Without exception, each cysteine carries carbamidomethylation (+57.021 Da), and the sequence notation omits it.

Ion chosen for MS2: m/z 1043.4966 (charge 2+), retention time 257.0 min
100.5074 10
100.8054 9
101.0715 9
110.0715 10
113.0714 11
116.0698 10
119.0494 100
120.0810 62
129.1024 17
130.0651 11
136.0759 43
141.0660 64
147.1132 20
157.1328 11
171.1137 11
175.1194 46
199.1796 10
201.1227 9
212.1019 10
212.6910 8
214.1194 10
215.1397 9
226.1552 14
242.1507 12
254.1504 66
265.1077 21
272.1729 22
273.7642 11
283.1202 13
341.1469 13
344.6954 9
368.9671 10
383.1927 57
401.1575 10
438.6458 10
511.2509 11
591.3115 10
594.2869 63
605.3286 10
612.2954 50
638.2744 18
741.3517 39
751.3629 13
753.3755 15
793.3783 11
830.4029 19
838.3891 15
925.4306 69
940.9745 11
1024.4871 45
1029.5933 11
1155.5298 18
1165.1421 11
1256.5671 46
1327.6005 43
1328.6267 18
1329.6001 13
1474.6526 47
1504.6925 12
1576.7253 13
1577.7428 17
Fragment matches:
175.1194 → y1 +R
638.2744 → y6
751.3629 → y7 +L
838.3891 → y8 +S
925.4306 → y9 +S
1024.4871 → y10 +V
1155.5298 → y11 +M
1256.5671 → y12 +T
1327.6005 → y13 +A
141.0660 → b1 +[Carbamyl]-P
254.1504 → b2 +L
383.1927 → b3 +E
511.2509 → b4 +Q
612.2954 → b5 +T
830.4029 → b7 +FA
594.2869 → b5-H2O
741.3517 → b6-H2O
113.0714 → a1
226.1552 → a2
171.1137 → int LG
201.1227 → int SL
101.0715 → Imm-Q
120.0810 → Imm-F
Candidates:
#1 [Carbamyl]-PLEQTFATMVSSLGSGMMR | very high, 99%
Modifications: carbamylation on the N-terminus
Chemical formula: C87H144N24O29S3
Precursor error: +4.5 ppm
Intensity explained: 56%
Bond coverage: 14 of 18
Neutral mass: 2084.979 Da

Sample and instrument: Source organism: Homo sapiens. The protein sample was treated with trypsin for digestion. Fragmentation technique: HCD.